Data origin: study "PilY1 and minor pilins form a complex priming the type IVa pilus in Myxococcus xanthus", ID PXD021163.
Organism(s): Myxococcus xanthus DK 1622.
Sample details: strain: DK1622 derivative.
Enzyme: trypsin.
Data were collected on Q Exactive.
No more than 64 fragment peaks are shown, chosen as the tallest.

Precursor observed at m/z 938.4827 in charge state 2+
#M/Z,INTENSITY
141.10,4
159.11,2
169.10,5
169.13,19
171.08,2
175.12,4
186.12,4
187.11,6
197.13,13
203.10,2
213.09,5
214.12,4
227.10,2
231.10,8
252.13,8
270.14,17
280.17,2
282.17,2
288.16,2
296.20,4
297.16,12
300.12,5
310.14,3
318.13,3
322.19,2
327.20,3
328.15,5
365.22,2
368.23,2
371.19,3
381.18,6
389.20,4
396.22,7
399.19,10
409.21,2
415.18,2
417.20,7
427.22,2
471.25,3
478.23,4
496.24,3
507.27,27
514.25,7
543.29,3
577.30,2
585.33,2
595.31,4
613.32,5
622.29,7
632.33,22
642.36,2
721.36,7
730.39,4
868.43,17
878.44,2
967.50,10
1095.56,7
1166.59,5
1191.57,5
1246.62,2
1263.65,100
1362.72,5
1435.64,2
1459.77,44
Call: VSTEPVPAQVFVDGQFR (0.99)
Modified residues: none | Formula: C85H130N22O26 | Monoisotopic mass: 1874.9527 Da | Explained intensity: 87% | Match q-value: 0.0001 | From protein: PEGA domain-containing protein (MXAN_5743, Q1D0E3) | Location: 219-235 | Taxon: Myxococcus xanthus | Observed mass: 1874.951 Da | Residues whose order the peaks leave open: V1-S2, G14-Q15
Matched peaks: a2+ at 159.11 | b2-H2O+ at 169.10 | int. PV-CO at 169.13 | y1+ at 175.12 | b2+ at 187.11 | int. PV at 197.13 | int. TE-CO at 203.10 | int. TE-H2O at 213.09 | int. EP at 227.10 | int. TE at 231.10 | b3-H2O+ at 270.14 | b3+ at 288.16 | int. PAQ at 297.16 | int. STE-H2O at 300.12 | int. TEP-H2O at 310.14 | int. STE at 318.13 | y2+ at 322.19 | int. TEP at 328.15 | int. PVPA at 365.22 | a4+ at 389.20 | int. VPAQ at 396.22 | b4-H2O+ at 399.19 | int. STEP at 415.18 | b4+ at 417.20 | int. TEPV at 427.22 | b5-H2O+ at 496.24 | y4+ at 507.27 | b5+ at 514.25 | int. PAQVF at 543.29 | a6+ at 585.33 | b6-H2O+ at 595.31 | b6+ at 613.32 | y5+ at 622.29 | y11++ at 632.33 | int. PAQVFV at 642.36 | y6+ at 721.36 | y13++ at 730.39 | y7+ at 868.43 | y8+ at 967.50 | y9+ at 1095.56 | y10+ at 1166.59 | y11-NH3+ at 1246.62 | y11+ at 1263.65 | y12+ at 1362.72 | y13+ at 1459.77